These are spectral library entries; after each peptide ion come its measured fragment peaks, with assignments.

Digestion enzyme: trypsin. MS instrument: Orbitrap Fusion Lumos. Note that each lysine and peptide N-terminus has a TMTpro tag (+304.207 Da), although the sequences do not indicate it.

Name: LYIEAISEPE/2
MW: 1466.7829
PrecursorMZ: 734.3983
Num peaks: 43
209.092 5
226.811 8
226.826 40
245.113 100 y2
254.149 6
272.171 12
298.871 3
305.215 6 tag ion
324.192 3
347.726 5
388.289 3
390.303 8 a1
412.247 13
415.997 2
418.298 28 b1
419.992 2
447.766 4
451.320 5
523.417 3
580.356 3
581.362 47 b2
584.739 2
592.355 4
604.362 2
628.383 2
642.497 2
666.448 4 a3
694.445 42 b3
709.876 3
795.495 5 a4
823.488 58 b4
866.532 4 a5
892.479 5
894.526 64 b5
1007.608 13 b6
1020.565 3
1021.559 3
1023.555 3
1076.629 12 b7-H2O
1094.644 8 b7
1205.676 9 b8-H2O
1223.686 5 b8
1416.671 3
Probability correct: 99%

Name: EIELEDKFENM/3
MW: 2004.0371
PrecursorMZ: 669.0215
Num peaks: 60
120.081 22 imm F
136.075 14
226.819 100
226.833 10
243.133 6
245.077 8
247.073 8 y2-NH3
264.098 8 y2
270.108 6
277.118 7
289.454 5
290.148 5
305.214 36 tag ion
323.225 6
346.249 5
359.027 13
361.024 10
387.247 7
388.287 38
418.300 5
434.258 27 b1
451.320 16
452.285 7
461.303 7
476.965 5
477.004 6
509.394 4
531.306 6
547.341 27 b2
548.337 13
565.366 8
603.379 5
604.397 6
648.385 7 a3
667.407 5
676.382 71 b3
709.416 6 int(KFE)
719.424 18
732.921 5
733.421 52 b7++
745.301 6
789.470 23 b4
792.958 13
806.955 10 b8++
810.704 5
824.445 9 int(EDKF)
905.491 9
918.508 6 b5
922.497 5
928.996 9
970.427 6
1020.517 16
1033.537 15 b6
1050.562 8
1096.770 5
1131.988 6
1155.909 8
1180.798 5
1279.712 6
1639.730 6
Probability correct: 99%